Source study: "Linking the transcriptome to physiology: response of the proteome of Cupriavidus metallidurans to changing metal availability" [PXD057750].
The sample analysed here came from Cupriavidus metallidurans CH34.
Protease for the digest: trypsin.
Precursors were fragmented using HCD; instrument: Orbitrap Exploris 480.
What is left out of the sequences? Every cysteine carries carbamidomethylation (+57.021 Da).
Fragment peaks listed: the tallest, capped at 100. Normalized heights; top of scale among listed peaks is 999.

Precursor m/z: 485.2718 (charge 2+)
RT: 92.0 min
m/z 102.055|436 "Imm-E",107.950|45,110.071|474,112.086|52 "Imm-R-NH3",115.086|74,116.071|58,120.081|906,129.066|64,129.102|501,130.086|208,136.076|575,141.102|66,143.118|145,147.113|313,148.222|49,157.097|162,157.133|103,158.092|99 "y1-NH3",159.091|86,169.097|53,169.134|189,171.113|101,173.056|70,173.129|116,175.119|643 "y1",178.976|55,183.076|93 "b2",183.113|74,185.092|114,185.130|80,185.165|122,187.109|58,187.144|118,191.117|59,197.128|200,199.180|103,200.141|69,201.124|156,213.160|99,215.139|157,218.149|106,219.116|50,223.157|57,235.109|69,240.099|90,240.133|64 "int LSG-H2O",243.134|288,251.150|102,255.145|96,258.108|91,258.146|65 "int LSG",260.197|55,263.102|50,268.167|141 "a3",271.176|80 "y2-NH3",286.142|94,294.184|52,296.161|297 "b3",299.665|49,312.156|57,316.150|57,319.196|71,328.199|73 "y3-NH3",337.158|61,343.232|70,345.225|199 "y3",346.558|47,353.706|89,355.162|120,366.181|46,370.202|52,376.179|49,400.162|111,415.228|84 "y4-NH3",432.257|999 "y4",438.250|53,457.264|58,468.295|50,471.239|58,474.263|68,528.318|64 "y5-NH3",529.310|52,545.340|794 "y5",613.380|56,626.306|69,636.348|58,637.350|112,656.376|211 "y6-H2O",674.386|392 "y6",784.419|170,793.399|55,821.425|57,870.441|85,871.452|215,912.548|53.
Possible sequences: {"(pyro)-QALELSGLR": "99%"}
Mods: cyclisation to pyroglutamate on the N-terminus
Chemical formula: C42H72N12O14
Precursor mass error: -0.0 ppm
Matched intensity: 34%
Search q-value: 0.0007
Precursor neutral mass: 968.529 Da
Residues whose order the peaks leave open: Q1-A2, G7-L8